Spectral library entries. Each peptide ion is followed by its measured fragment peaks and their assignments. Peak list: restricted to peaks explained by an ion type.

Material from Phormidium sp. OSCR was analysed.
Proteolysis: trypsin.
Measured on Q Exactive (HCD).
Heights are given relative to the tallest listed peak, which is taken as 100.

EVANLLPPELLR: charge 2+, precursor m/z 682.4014
```
> 102.055 7 a1
> 175.119 20 y1
> 201.123 26 a2
> 229.118 12 b2
> 288.203 8 y2
> 299.171 9 int. ANL
> 338.207 7 int. ELL-18
> 356.216 9 int. ELL
> 396.184 7 b4-18
> 414.194 5 b4
> 509.270 13 b5-18
> 527.284 6 b5
> 724.434 100 y6
> 837.518 29 y7
> 950.601 6 y8
> 1135.678 5 y10
```
Match probability: 99%

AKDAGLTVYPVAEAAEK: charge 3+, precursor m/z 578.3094
```
> 84.045 14 Imm-E-18
> 84.081 13 Imm-K-17
> 86.097 46 Imm-L/I
> 102.055 5 Imm-E
> 129.102 25 y1-18
> 136.076 100 Imm-Y
> 147.113 6 y1
> 242.149 6 int. AGL
> 272.124 13 int. AEA
> 397.208 5 int. PVAE
> 407.718 19 y8(2+)
> 418.230 9 y4
> 468.246 5 int. PVAEA
> 539.280 9 b6-17
> 547.268 6 y5
> 556.308 6 b6
> 618.309 27 y6
> 639.344 8 b7-18
> 657.355 10 b7
> 717.380 10 y7
> 738.408 6 b8-18
> 756.426 16 b8
> 814.430 38 y8
> 977.494 5 y9
```
Match probability: 99%